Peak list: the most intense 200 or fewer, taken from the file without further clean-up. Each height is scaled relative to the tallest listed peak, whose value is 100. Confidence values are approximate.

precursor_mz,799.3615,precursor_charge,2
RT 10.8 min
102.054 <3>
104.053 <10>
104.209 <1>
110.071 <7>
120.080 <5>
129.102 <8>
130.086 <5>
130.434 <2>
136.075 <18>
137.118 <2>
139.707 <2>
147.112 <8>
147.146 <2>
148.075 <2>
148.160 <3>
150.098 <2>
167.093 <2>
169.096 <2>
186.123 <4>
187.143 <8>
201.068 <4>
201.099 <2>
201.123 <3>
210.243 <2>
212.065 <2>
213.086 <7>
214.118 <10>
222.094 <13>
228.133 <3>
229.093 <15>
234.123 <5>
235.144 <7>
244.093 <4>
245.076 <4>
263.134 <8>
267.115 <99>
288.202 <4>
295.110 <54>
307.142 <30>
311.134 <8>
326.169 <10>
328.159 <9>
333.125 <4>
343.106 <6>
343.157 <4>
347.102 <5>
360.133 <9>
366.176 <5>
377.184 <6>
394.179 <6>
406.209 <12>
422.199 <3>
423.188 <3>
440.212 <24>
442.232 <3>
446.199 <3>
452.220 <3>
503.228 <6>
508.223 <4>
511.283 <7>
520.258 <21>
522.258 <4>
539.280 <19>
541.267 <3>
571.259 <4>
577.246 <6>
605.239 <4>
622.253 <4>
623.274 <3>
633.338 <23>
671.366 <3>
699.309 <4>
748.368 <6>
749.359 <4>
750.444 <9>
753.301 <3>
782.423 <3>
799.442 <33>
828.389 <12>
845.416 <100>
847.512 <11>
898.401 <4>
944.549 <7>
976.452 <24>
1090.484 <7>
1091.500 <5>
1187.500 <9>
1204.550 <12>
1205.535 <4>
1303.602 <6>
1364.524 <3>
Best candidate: MYVNNMPDLNVC(cam)K
ID confidence: very strong
Formula: C67H108N18O21S3 | Calculated mass: 1596.7099 Da | Share of listed intensity explained: 71% | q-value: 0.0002 | Neutral mass: 1596.708 Da | Order not shown by the fragments: M1-Y2
Labelled peaks: [(104.05, "imm. M"), (129.10, "y1-H2O"), (130.09, "y1-NH3"), (136.08, "imm. Y"), (147.11, "y1"), (186.12, "internal VN-CO"), (201.10, "internal NN-CO"), (213.09, "internal PD"), (214.12, "internal VN"), (228.13, "internal LN"), (229.09, "internal NN"), (267.12, "a2"), (295.11, "b2"), (307.14, "y2"), (326.17, "internal PDL"), (328.16, "internal VNN"), (360.13, "internal NNM"), (366.18, "y6-NH3^2"), (377.18, "internal YVN"), (394.18, "b3"), (406.21, "y3"), (440.21, "internal PDLN"), (442.23, "internal DLNV"), (503.23, "y4-NH3"), (508.22, "b4"), (520.26, "y4"), (539.28, "internal PDLNV"), (605.24, "b5-NH3"), (622.25, "b5"), (633.34, "y5"), (699.31, "internal PDLNVC(cam)"), (748.37, "y6"), (753.30, "b6"), (828.39, "y7-NH3"), (845.42, "y7"), (976.45, "y8"), (1090.48, "y9"), (1187.50, "y10-NH3"), (1204.55, "y10"), (1303.60, "y11")]

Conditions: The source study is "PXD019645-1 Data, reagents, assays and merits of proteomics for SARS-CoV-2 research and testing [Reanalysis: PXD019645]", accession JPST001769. The data also served to build spectral libraries for DIA and PRM assays of SARS-CoV-2 proteins. The sample was digested using trypsin. Tandem mass spectra were obtained on Orbitrap Fusion Lumos.